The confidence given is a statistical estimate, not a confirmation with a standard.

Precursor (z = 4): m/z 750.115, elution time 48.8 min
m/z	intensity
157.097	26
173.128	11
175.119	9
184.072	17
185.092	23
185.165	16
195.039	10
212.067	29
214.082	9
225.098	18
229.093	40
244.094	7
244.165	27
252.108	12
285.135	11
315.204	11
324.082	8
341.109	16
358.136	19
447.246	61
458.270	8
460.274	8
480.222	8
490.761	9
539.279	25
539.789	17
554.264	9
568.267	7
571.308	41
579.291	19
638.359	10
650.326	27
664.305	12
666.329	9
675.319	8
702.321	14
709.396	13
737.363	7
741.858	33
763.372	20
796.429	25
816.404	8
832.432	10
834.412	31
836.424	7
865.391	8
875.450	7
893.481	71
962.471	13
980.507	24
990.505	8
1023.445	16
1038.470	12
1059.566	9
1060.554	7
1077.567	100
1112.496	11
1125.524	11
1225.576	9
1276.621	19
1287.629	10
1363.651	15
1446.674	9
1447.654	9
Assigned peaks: 244.165 y2 +PK | 315.204 y3 +A | 638.359 y6 +SHV | 709.396 y7 +A | 796.429 y8 +S | 893.481 y9 +P | 447.246 y9^2 | 980.507 y10 +S | 490.761 y10^2 | 1077.567 y11 +P | 229.093 b2 +NN | 358.136 b3 +E | 1059.566 y11-H2O | 212.067 b2-NH3 | 341.109 b3-NH3 | 157.097 internal PS-CO | 185.092 internal PS | 225.098 internal SH | 244.094 internal NE | 252.108 internal HN | 480.222 internal PSASH | 579.291 internal PSASHV
Potential peptides:
1. NNEGTYYTSVHNPLSGSVPSPSASHVAPK (prob. 0.90)
Theoretical neutral mass: 2996.4264 Da | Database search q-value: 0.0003 | Protein match: Ceruloplasmin (LOC113918504, A0A6J2CL08) | Measured neutral mass: 2996.431 Da

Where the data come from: Species: Zalophus californianus. Recorded for this sample: material: cerebrospinal fluid; setting: stranded animals in rehabilitation, collected post-mortem. The digesting enzyme was trypsin. Mass spectrometer used: Orbitrap Fusion Lumos.